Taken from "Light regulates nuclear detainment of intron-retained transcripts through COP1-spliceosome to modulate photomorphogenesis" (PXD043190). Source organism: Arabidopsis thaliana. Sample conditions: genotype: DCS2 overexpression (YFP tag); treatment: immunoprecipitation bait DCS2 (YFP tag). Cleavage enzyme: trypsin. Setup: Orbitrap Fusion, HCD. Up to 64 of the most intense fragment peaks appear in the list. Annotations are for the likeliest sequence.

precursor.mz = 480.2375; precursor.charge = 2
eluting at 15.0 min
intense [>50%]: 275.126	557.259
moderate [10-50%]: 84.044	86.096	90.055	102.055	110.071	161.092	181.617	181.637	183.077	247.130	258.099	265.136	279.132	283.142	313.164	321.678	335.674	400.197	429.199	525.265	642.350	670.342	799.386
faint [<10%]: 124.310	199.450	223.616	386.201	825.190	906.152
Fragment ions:
ion	m/z
y1 +A	90.055
y2 +A	161.092
b2 +HH	275.126
b4 +PG	429.199
b5 +Q	557.259
b5²⁺	279.132
b6 +I	670.342
b6²⁺	335.674
b7 +E	799.386
b7²⁺	400.197
a2	247.130
a6	642.350
int PGQ	283.142
int PGQIE	525.265
imm. E-H2O	84.044
imm. L/I	86.096
imm. E	102.055
imm. H	110.071
Putative peptide: HHPGQIEAA - 0.99
PTMs: none
Mass error: -1.7 ppm
Explained intensity: 74%
Specificity: one end was not made by the enzyme
Residues the ladder does not order: P3-G4